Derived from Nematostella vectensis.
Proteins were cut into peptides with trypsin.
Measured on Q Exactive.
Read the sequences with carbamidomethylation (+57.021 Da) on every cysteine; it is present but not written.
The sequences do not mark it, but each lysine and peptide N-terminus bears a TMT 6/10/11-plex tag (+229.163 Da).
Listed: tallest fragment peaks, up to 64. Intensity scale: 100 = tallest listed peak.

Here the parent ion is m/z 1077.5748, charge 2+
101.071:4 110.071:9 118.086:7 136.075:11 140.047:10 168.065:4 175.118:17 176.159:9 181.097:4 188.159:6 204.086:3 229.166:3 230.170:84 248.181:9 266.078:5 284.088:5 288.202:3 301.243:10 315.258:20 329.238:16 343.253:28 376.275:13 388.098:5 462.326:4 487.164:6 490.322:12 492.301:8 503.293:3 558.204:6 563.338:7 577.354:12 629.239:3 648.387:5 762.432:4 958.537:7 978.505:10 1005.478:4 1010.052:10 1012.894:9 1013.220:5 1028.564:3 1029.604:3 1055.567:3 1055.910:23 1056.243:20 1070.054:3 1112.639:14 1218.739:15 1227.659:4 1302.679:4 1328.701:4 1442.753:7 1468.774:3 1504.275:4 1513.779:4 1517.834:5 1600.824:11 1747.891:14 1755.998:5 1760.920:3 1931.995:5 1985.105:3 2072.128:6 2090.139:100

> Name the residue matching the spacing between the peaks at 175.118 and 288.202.
The distance between the peaks is 113.084, which fits the residue mass of leucine or isoleucine (L/I), 113.084.

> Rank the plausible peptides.
IFSANTDM[+15.9949]NSIVIQSIR [high]

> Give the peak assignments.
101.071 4 imm(Q)
110.071 9 unknown
118.086 7 unknown
136.075 11 unknown
140.047 10 unknown
168.065 4 unknown
175.118 17 y1
176.159 9 unknown
181.097 4 unknown
188.159 6 unknown
204.086 3 unknown
229.166 3 unknown
230.170 84 whole tag
248.181 9 unknown
266.078 5 unknown
284.088 5 unknown
288.202 3 y2
301.243 10 unknown
315.258 20 a1
329.238 16 unknown
343.253 28 b1
376.275 13 unknown
388.098 5 unknown
462.326 4 a2
487.164 6 unknown
490.322 12 b2
492.301 8 unknown
503.293 3 y4
558.204 6 unknown
563.338 7 unknown
577.354 12 b3
629.239 3 unknown
648.387 5 b4
762.432 4 b5
958.537 7 unknown
978.505 10 b7
1005.478 4 unknown
1010.052 10 unknown
1012.894 9 unknown
1013.220 5 unknown
1028.564 3 unknown
1029.604 3 y9
1055.567 3 unknown
1055.910 23 unknown
1056.243 20 unknown
1070.054 3 unknown
1112.639 14 y10-CH4SO
1218.739 15 unknown
1227.659 4 y11-CH4SO
1302.679 4 unknown
1328.701 4 unknown
1442.753 7 y13-CH4SO
1468.774 3 unknown
1504.275 4 unknown
1513.779 4 unknown
1517.834 5 unknown
1600.824 11 y15-CH4SO
1747.891 14 y16-CH4SO
1755.998 5 unknown
1760.920 3 unknown
1931.995 5 unknown
1985.105 3 unknown
2072.128 6 unknown
2090.139 100 unknown

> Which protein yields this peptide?
Uncharacterized protein (NEMVEDRAFT_v1g209643, A7SBC1), residues 132 to 148.

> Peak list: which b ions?
b1, b2, b3, b4, b5 and b7.